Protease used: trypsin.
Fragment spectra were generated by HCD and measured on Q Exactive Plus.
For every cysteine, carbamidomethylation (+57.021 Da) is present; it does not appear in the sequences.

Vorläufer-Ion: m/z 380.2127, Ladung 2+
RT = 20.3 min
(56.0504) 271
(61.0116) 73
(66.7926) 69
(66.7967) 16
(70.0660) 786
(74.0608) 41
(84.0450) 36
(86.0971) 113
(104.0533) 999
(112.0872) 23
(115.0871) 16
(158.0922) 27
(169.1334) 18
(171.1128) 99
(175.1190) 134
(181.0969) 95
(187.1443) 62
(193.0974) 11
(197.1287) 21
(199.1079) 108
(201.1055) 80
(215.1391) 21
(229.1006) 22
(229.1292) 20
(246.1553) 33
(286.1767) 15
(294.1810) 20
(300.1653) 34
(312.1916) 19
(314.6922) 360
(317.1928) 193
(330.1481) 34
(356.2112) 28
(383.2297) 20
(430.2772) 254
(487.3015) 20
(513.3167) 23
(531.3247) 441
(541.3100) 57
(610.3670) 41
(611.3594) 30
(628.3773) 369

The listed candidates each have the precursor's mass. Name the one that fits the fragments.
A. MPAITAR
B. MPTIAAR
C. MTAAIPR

Option B: MPTIAAR. The number of matched b and y ions is 6 for A, 9 for B and 3 for C.

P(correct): 99%
What each peak is:
* 104.0533 = M immonium
* 70.0660 = P immonium
* 531.3247 = y5
* 628.3773 = y6
* 314.6922 = y6^2+
* 430.2772 = y4
* 317.1928 = y3
* 175.1190 = y1
* 86.0971 = L/I immonium
* 199.1079 = internal-PT
* 171.1128 = internal-PT-CO
* 181.0969 = internal-PT-H2O
* 201.1055 = a2
* 187.1443 = internal-TI-CO
* 610.3670 = y6-H2O
* 74.0608 = T immonium
* 330.1481 = b3
* 300.1653 = y3-NH3
* 246.1553 = y2
* 158.0922 = y1-NH3
* 112.0872 = R-NH3 immonium
* 513.3167 = y5-H2O
* 229.1006 = b2
* 197.1287 = internal-TI-H2O
* 215.1391 = internal-TI
* 383.2297 = internal-PTIA
* 229.1292 = y2-NH3
* 294.1810 = internal-PTI-H2O
* 312.1916 = internal-PTI
* 286.1767 = internal-TIA